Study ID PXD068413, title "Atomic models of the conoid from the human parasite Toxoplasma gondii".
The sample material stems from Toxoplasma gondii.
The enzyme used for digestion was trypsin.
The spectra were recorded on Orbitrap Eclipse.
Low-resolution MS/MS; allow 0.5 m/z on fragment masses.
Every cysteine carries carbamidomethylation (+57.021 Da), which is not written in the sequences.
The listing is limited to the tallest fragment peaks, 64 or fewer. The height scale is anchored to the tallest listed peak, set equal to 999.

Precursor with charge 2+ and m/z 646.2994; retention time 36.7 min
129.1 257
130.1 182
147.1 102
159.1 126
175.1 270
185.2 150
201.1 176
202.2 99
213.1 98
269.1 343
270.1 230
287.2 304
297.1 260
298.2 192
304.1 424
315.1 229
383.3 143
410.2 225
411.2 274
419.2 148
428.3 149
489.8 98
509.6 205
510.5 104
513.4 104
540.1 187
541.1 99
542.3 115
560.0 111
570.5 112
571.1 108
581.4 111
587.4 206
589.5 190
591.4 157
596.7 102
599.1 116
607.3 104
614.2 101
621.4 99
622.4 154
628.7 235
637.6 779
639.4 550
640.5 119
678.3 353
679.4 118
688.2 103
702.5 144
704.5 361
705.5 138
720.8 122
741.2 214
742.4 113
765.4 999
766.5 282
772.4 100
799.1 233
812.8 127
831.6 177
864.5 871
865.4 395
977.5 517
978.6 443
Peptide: QWIVSSGDDER, confident
Mods: none | Formula: C54H82N16O21 | Calculated monoisotopic mass: 1290.5840 Da | Error: +0.2 ppm | Protein match: Uncharacterized protein (TGME49_233890, S8GJS5) | Observed mass: 1290.584 Da
Ions assigned:
- y1, 175.1
- y2, 304.1
- y3, 419.2
- y6, 678.3
- y7, 765.4
- y7²⁺, 383.3
- y8, 864.5
- y9, 977.5
- b2, 315.1
- b3, 428.3
- b2-H2O, 297.1
- b3-H2O, 410.2
- b3-NH3, 411.2
- a2, 287.2
- precursor-H2O²⁺, 637.6
- imm W, 159.1
- y6+i, 679.4
- y7+i, 766.5
- y8+i, 865.4